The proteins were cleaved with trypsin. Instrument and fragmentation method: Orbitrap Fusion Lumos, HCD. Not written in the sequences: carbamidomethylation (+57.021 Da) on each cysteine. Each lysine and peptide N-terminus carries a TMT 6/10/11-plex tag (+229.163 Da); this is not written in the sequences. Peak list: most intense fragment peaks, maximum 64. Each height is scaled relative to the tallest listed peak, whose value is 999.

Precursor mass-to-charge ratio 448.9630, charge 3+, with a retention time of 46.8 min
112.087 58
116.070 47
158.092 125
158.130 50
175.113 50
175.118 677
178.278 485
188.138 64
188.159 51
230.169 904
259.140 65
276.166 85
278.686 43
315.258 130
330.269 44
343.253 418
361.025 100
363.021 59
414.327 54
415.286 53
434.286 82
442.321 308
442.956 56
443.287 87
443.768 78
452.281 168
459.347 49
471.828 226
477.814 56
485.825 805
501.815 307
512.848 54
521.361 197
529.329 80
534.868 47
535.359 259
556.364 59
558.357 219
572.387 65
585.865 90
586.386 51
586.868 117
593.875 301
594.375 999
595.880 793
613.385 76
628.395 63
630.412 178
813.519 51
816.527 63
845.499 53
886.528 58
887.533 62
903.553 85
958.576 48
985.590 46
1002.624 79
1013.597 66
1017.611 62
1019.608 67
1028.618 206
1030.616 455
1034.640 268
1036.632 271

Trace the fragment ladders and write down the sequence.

Neutral mass 1343.867 Da (precursor m/z 448.9630, 3+).

Reading from the C-terminal end, the y series starts at water plus a proton (19.018):
y1 175.118: +156.100 = R
y2 276.166: +101.048 = T
y? 903.553: +627.387 = a gap, not read here
y? 1002.624: +99.071 = V
The gap from the last y ion to the whole peptide (MH+) is 342.25, which corresponds to L/I with the terminal +229.16

b series, reading in from the N-terminus, initial value a proton (1.007):
b1 343.253: +342.246 = L/I with the terminal +229.16
b2 442.321: +99.068 = V
b3 556.364: +114.043 = N
b4 613.385: +57.021 = G

From b 613.385, y 276.166 and the neutral mass: 456.33 = maybe K(+229.16) + V; order not shown

Together the steps give LVNG[456.33 Da]TR, with each open stretch written as its mass. Each L may be isoleucine.

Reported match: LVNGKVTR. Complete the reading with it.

456.33: K(tmt)V, 456.326 by calculation
Whole peptide: calculated 1343.865 Da, measured 1343.867.

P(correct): 0.99
Fragment assignments:
m/z 112.09: imm(R-NH3)
m/z 158.09: y1-NH3
m/z 175.12: y1
m/z 230.17: tag ion
m/z 259.14: y2-NH3
m/z 276.17: y2
m/z 315.26: a1
m/z 343.25: b1
m/z 414.33: a2
m/z 442.32: b2
m/z 442.96: p-H2O³⁺
m/z 443.29: p-NH3³⁺
m/z 443.77: y6-NH3²⁺
m/z 452.28: y6²⁺
m/z 485.83: b5²⁺
m/z 501.82: y7²⁺
m/z 529.33: int(NGK)
m/z 535.36: b6²⁺
m/z 556.36: b3
m/z 613.39: b4
m/z 628.40: int(VNGK)
m/z 886.53: y6-NH3
m/z 887.53: y6-NH3 13C
m/z 903.55: y6
m/z 985.59: y7-NH3
m/z 1002.62: y7